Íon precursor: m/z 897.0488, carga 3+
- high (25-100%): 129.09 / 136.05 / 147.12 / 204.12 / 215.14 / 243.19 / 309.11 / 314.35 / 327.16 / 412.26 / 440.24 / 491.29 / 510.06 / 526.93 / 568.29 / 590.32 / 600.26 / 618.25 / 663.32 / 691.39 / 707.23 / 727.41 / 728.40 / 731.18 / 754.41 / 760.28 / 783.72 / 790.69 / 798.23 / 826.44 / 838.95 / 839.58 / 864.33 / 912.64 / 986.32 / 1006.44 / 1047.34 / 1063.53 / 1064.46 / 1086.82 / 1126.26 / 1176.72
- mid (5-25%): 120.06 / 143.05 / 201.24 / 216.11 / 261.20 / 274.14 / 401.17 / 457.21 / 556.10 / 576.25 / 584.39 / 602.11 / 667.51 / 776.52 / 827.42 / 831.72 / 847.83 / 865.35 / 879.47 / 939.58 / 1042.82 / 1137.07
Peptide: LEASYS[Phospho]DS[Phospho]PPGEEDLLVHVAEGSK, 85%; alternatively LEASY[Phospho]SDS[Phospho]PPGEEDLLVHVAEGSK, 5%
PTMs: phosphorylation on S6 and phosphorylation on S8 | Elemental formula: C109H171N27O48P2 | Calculated monoisotopic mass: 2688.1245 Da | Precursor mass error: +0.0 ppm | Organism: Homo sapiens | Measured neutral mass: 2688.125 Da | Order not fixed by the main ion series: L1-E2, S6-S8, P10-E13, A20-S23
Ions assigned for the first candidate:
| m/z | ion |
|---|---|
| 243.19 | b2 |
| 838.95 | y16²⁺ |
| 1063.53 | y19²⁺ |
| 136.05 | immonium Y |
| 727.41 | y7 |
| 731.18 | b6 or y20-H3PO4³⁺ |
| 826.44 | y8 |
| 215.14 | a2 |
| 314.35 | b3 |
| 129.09 | y1-H2O |
| 1086.82 | b20-H3PO4²⁺ |
| 491.29 | y5 |
| 590.32 | y6 |
| 790.69 | y15²⁺ |
| 147.12 | y1 |
| 526.93 | y10²⁺ |
| 728.40 | y7 iso1 |
| 827.42 | y8 iso1 |
| 201.24 | b4²⁺ |
| 274.14 | y3-NH3 |
| 939.58 | y9 |
| 401.17 | b4 |
| 584.39 | y11²⁺ |

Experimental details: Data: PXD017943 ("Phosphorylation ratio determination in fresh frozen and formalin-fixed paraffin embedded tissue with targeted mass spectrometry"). Sampled organism(s): Homo sapiens. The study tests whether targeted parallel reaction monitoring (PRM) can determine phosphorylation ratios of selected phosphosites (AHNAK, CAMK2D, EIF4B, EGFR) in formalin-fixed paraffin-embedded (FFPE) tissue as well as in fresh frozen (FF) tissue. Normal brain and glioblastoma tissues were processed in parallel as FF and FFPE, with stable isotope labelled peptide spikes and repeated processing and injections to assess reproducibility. Conditions of this sample: material: fresh frozen brain tissue; clinical group: normal brain. Which instrument? Orbitrap Fusion Lumos. Low-resolution MS/MS; allow 0.5 m/z on fragment masses.